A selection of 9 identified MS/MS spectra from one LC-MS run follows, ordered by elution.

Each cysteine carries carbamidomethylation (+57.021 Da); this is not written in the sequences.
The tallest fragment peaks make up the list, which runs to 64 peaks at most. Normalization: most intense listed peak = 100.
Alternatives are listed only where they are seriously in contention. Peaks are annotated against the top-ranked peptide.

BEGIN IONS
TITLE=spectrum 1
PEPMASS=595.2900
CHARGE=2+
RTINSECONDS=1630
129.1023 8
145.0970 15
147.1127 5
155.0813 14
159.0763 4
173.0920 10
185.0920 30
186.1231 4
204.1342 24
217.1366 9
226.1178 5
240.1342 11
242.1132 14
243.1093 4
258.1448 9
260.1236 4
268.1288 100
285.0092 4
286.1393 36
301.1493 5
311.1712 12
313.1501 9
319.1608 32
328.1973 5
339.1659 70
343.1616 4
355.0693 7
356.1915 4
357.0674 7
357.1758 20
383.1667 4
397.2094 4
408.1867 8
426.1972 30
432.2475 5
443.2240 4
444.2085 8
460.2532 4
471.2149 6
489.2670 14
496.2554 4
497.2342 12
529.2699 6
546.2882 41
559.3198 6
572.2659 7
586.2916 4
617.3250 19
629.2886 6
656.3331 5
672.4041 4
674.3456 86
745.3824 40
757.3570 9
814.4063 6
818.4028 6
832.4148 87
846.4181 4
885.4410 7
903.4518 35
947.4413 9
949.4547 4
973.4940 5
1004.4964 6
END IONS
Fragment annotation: 147.1127 -> y1, 204.1342 -> y2, 319.1608 -> y3, 432.2475 -> y4, 489.2670 -> y5, 546.2882 -> y6, 617.3250 -> y7, 674.3456 -> y8, 745.3824 -> y9, 832.4148 -> y10, 903.4518 -> y11, 1004.4964 -> y12, 129.1023 -> y1-18, 186.1231 -> y2-18, 301.1493 -> y3-18, 656.3331 -> y8-18, 814.4063 -> y10-18, 885.4410 -> y11-18, 443.2240 -> y11-18^2, 586.2916 -> precursor-18^2, 145.0970 -> int AT-28, 155.0813 -> int AT-18, 159.0763 -> int AS, 173.0920 -> int AT, 242.1132 -> int TAS-18, 243.1093 -> int GAGG, 260.1236 -> int TAS, 286.1393 -> int GID, 343.1616 -> int GGID
Ranking:
- [Carbamyl]-AATASAGAGGIDGK, fairly confident
Mods: carbamylation on the N-terminus | Molecular formula: C47H80N16O20

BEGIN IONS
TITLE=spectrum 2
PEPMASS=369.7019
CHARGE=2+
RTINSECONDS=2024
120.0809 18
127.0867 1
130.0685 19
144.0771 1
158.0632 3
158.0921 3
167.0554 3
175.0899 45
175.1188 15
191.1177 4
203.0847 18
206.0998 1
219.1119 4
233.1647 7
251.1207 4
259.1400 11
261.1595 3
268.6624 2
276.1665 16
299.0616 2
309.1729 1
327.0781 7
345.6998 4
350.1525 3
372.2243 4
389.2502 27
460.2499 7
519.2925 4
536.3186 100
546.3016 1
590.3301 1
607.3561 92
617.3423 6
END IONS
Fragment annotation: 175.1188 -> y1, 276.1665 -> y2, 389.2502 -> y3, 536.3186 -> y4, 268.6624 -> y4^2, 607.3561 -> y5, 203.0847 -> b2, 350.1525 -> b3, 158.0921 -> y1-17, 259.1400 -> y2-17, 372.2243 -> y3-17, 519.2925 -> y4-17, 590.3301 -> y5-17, 175.0899 -> a2, 191.1177 -> int AF-28, 219.1119 -> int AF, 233.1647 -> int FL-28, 261.1595 -> int FL, 120.0809 -> imm. F
Ranking:
- MAFLTR, confident
Mods: none | Molecular formula: C33H55N9O8S

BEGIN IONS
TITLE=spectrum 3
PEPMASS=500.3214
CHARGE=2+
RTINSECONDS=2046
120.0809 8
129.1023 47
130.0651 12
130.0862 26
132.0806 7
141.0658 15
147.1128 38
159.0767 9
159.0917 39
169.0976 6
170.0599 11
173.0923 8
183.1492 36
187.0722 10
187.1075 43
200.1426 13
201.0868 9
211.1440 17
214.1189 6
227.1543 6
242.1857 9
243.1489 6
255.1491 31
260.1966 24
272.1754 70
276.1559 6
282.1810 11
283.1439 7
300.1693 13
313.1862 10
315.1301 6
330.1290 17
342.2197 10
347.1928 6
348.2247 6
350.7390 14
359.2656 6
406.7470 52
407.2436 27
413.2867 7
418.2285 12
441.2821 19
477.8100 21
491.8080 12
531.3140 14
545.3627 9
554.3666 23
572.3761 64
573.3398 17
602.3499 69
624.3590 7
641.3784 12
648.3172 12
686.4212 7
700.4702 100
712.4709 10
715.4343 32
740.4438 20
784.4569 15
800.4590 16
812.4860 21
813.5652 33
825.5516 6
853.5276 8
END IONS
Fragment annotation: 147.1128 -> y1, 260.1966 -> y2, 359.2656 -> y3, 572.3761 -> y6, 700.4702 -> y7, 350.7390 -> y7^2, 300.1693 -> b2, 243.1489 -> b4^2, 641.3784 -> b6, 740.4438 -> b7, 853.5276 -> b8, 129.1023 -> y1-18, 130.0862 -> y1-17, 242.1857 -> y2-18, 272.1754 -> a2, 491.8080 -> precursor-17^2, 214.1189 -> int GGV, 313.1862 -> int GGVV, 159.0917 -> imm. W
Ranking:
- WLKGGVVLK, confident
Mods: none | Molecular formula: C49H82N12O10

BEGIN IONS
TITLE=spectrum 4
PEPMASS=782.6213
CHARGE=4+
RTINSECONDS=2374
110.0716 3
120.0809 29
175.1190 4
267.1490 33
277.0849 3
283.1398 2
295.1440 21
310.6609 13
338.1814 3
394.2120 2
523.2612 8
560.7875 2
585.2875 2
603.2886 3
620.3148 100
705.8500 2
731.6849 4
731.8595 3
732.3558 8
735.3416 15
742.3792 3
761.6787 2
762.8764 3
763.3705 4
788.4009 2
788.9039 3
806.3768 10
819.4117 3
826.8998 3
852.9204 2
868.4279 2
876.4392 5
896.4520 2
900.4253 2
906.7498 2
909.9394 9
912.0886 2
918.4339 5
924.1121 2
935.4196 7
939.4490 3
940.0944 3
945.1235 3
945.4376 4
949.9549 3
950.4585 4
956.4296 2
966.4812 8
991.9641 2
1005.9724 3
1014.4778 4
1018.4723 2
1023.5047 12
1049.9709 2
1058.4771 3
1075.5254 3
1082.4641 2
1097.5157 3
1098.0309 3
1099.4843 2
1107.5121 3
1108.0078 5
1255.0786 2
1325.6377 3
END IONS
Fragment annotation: 175.1190 -> y1, 338.1814 -> y2, 523.2612 -> y4, 620.3148 -> y5, 310.6609 -> y5^2, 735.3416 -> y6, 806.3768 -> y7, 935.4196 -> y8, 1082.4641 -> y9, 763.3705 -> y19^3, 912.0886 -> y24^3, 295.1440 -> b2, 394.2120 -> b3, 1325.6377 -> b12, 731.8595 -> b13^2, 788.4009 -> b14^2, 852.9204 -> b15^2, 909.9394 -> b16^2, 966.4812 -> b17^2, 1023.5047 -> b18^2, 731.6849 -> b19^3, 603.2886 -> y5-17, 267.1490 -> a2, 277.0849 -> int M[Oxidation]E, 283.1398 -> int PGQ, 110.0716 -> imm. H, 120.0809 -> imm. F, 788.9039 -> b14^2 13C
Ranking:
- FFVSSSQGRSELHIENLNM[Oxidation]EADPGQYR, confident
Mods: oxidation on M19 | Molecular formula: C134H203N39O46S

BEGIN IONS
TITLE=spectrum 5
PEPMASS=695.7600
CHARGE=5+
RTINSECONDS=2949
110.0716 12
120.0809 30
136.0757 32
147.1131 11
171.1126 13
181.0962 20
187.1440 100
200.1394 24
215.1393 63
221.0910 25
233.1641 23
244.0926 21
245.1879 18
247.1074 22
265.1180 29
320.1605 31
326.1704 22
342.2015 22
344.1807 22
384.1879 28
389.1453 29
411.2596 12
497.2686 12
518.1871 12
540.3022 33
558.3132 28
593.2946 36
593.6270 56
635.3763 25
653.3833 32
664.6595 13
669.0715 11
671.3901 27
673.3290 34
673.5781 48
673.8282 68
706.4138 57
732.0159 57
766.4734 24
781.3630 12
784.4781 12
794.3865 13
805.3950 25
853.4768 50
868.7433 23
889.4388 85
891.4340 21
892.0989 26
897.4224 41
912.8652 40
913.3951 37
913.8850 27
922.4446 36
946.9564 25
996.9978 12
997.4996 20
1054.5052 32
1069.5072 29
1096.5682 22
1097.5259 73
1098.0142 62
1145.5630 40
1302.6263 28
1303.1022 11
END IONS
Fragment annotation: 147.1131 -> y1, 805.3950 -> y13^2, 889.4388 -> y15^2, 593.2946 -> y15^3, 946.9564 -> y16^2, 664.6595 -> y17^3, 1097.5259 -> y19^2, 732.0159 -> y19^3, 897.4224 -> y24^3, 215.1393 -> b2, 344.1807 -> b3, 558.3132 -> b5, 671.3901 -> b6, 784.4781 -> b7, 200.1394 -> y2-18, 1145.5630 -> y20-17^2, 326.1704 -> b3-18, 540.3022 -> b5-18, 653.3833 -> b6-18, 766.4734 -> b7-18, 187.1440 -> a2, 244.0926 -> int QD, 384.1879 -> int PTAN, 497.2686 -> int PTANI, 110.0716 -> imm. H, 136.0757 -> imm. Y, 593.6270 -> y15^3 13C
Ranking:
- TLETLLLPTANISDVDPAHAQHYQDVLYHAK selected as M+1, fairly confident
Mods: none | Molecular formula: C156H241N41O49

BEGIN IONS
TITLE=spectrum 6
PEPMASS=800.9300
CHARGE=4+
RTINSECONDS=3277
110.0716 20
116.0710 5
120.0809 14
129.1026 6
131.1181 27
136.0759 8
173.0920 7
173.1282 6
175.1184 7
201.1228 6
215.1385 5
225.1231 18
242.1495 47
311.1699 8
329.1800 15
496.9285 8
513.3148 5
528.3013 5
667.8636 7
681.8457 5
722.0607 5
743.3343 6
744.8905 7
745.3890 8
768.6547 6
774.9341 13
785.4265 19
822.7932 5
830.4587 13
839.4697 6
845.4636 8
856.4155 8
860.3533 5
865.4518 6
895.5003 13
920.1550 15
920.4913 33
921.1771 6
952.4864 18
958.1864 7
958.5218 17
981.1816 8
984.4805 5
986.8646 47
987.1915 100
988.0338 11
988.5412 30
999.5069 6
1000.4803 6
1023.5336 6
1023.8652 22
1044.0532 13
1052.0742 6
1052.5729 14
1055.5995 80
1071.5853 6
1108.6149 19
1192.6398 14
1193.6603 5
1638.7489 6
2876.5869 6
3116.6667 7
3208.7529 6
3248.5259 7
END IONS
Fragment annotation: 175.1184 -> y1, 513.3148 -> y4, 845.4636 -> y7, 1055.5995 -> y9, 528.3013 -> y9^2, 1192.6398 -> y10, 667.8636 -> y12^2, 774.9341 -> y14^2, 895.5003 -> y16^2, 988.0338 -> y18^2, 1052.0742 -> y19^2, 1108.6149 -> y20^2, 920.1550 -> y24^3, 986.8646 -> y26^3, 242.1495 -> b2, 329.1800 -> b3, 984.4805 -> b8, 830.4587 -> y15-17^2, 225.1231 -> b2-17, 311.1699 -> b3-18, 173.1282 -> int SL-28, 201.1228 -> int SL, 215.1385 -> int TL, 110.0716 -> imm. H, 120.0809 -> imm. F, 920.4913 -> y24^3 13C, 987.1915 -> y26^3 13C, 988.5412 -> y18^2 13C, 1052.5729 -> y19^2 13C
Ranking:
- LQSLFEEHLQGQLQTLAAHPIANFPLQR selected as M+1, fairly confident
Mods: none | Molecular formula: C145H227N41O41

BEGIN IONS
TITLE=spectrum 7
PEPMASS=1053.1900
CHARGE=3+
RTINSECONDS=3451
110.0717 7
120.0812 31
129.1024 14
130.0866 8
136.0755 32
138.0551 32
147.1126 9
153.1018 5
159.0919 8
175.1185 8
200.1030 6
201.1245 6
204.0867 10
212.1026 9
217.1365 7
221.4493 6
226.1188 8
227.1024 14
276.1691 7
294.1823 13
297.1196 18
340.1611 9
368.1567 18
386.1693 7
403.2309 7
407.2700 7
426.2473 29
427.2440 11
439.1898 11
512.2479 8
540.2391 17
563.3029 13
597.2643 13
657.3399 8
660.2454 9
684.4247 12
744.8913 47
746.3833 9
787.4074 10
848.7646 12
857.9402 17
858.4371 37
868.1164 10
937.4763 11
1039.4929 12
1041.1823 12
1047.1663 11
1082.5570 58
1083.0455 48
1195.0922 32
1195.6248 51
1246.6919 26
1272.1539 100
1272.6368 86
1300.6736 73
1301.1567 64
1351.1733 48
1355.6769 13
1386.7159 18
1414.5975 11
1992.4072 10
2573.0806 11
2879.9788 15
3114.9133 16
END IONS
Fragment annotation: 147.1126 -> y1, 294.1823 -> y2, 407.2700 -> y3, 1082.5570 -> y18^2, 1195.0922 -> y20^2, 1272.1539 -> y22^2, 1300.6736 -> y23^2, 1351.1733 -> y24^2, 1386.7159 -> y25^2, 386.1693 -> b5, 129.1024 -> y1-18, 130.0866 -> y1-17, 858.4371 -> y14-18^2, 297.1196 -> b4-18, 368.1567 -> b5-18, 439.1898 -> b6-18, 540.2391 -> b7-18, 597.2643 -> b8-18, 1047.1663 -> precursor-18^3, 200.1030 -> int AGA, 212.1026 -> int GPG, 226.1188 -> int PQ, 120.0812 -> imm. F, 136.0755 -> imm. Y
Ranking:
- EGAGAATGPGPQPGLYSYIRDDLFTSEIFK, fairly confident
Mods: none | Molecular formula: C143H213N35O46

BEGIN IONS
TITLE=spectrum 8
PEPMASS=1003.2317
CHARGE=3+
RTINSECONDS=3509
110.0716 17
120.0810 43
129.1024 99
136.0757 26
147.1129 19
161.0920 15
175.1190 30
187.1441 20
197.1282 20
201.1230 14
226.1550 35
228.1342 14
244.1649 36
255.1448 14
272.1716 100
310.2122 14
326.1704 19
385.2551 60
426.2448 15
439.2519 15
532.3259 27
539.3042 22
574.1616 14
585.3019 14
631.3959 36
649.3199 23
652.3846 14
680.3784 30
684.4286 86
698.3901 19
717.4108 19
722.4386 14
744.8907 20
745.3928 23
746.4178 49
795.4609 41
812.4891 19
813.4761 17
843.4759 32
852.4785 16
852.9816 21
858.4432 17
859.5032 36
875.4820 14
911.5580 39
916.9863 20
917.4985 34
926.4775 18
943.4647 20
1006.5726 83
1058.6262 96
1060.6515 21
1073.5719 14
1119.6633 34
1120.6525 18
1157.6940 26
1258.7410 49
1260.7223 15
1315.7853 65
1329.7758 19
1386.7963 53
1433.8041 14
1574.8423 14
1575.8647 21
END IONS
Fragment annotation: 147.1129 -> y1, 684.4286 -> y6, 812.4891 -> y7, 911.5580 -> y8, 1058.6262 -> y9, 1157.6940 -> y10, 1258.7410 -> y11, 1329.7758 -> y12, 1386.7963 -> y13, 1433.8041 -> b14, 717.4108 -> b14^2, 129.1024 -> y1-18, 795.4609 -> y7-17, 916.9863 -> b19-18^2, 161.0920 -> a2, 228.1342 -> int GGL, 326.1704 -> int PLD, 439.2519 -> int PLDL, 120.0810 -> imm. F
Ranking:
- TSPKSVKFLFGGLAGMGATVFVQPLDLVK, fairly confident
Mods: none | Molecular formula: C141H227N33O37S

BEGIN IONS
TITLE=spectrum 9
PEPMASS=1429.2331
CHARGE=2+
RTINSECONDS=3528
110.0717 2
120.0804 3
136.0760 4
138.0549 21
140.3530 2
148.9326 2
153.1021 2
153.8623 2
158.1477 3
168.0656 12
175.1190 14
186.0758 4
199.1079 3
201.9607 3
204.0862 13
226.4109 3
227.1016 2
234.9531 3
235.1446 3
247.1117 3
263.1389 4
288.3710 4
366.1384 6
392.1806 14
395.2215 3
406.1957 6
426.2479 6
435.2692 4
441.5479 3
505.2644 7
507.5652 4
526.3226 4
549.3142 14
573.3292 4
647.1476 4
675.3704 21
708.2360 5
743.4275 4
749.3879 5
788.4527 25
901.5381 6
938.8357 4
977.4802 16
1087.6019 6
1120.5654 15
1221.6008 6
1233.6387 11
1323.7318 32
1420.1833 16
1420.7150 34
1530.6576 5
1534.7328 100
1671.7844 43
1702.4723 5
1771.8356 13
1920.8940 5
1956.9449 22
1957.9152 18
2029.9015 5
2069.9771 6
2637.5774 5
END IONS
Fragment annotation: 175.1190 -> y1, 435.2692 -> y3, 549.3142 -> y4, 749.3879 -> y6, 977.4802 -> y8, 1221.6008 -> y10, 1534.7328 -> y13, 1671.7844 -> y14, 1120.5654 -> y20^2, 1233.6387 -> y22^2, 263.1389 -> b2, 392.1806 -> b3, 505.2644 -> b4, 675.3704 -> b6, 788.4527 -> b7, 901.5381 -> b8, 1087.6019 -> b10, 1323.7318 -> b12, 235.1446 -> a2, 1420.7150 -> precursor-17^2, 406.1957 -> int YEL, 110.0717 -> imm. H, 120.0804 -> imm. F, 136.0760 -> imm. Y
Ranking:
- VYELLGLLGEVHPSEMINNAENLFR, confident
Mods: none | Molecular formula: C128H201N33O39S

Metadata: Origin (species): Homo sapiens. Digestion was done with trypsin. Fragmentation was done with HCD.